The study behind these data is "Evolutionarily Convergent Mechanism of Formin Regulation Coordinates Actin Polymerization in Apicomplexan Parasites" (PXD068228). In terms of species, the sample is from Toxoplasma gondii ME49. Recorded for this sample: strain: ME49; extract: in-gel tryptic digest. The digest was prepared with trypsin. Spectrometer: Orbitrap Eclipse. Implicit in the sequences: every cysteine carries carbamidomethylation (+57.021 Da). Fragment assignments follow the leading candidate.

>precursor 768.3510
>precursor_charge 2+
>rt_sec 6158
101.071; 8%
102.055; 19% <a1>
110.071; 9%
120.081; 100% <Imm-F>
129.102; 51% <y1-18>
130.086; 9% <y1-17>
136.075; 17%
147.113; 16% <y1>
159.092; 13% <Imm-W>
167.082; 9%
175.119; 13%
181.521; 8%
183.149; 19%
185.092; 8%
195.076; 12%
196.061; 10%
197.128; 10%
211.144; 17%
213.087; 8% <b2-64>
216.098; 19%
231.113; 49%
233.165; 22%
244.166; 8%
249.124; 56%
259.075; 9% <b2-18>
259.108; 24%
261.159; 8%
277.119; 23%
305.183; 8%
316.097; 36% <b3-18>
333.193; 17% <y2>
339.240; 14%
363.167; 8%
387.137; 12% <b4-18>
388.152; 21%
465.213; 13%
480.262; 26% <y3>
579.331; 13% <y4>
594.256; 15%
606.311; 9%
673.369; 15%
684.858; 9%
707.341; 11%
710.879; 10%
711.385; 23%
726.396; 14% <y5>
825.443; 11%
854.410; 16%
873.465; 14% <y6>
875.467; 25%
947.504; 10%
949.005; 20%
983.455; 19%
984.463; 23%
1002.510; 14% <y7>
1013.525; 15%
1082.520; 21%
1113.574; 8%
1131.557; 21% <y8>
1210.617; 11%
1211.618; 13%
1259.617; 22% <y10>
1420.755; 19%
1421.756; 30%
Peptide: EM[Oxidation]GAEEFFVFWK (confidence 99%)
Modifications: oxidation on M2 | Elemental formula: C74H98N14O20S | Precursor error: +4.7 ppm | Explained intensity: 36% | Backbone bonds with an ion: 9 of 11 | Protein match: Adaptin c-terminal domain-containing protein (TGME49_272600, S8F1V8) | Residues: 1541-1552 | Stretches of unproven order: E1-M2, G3-A4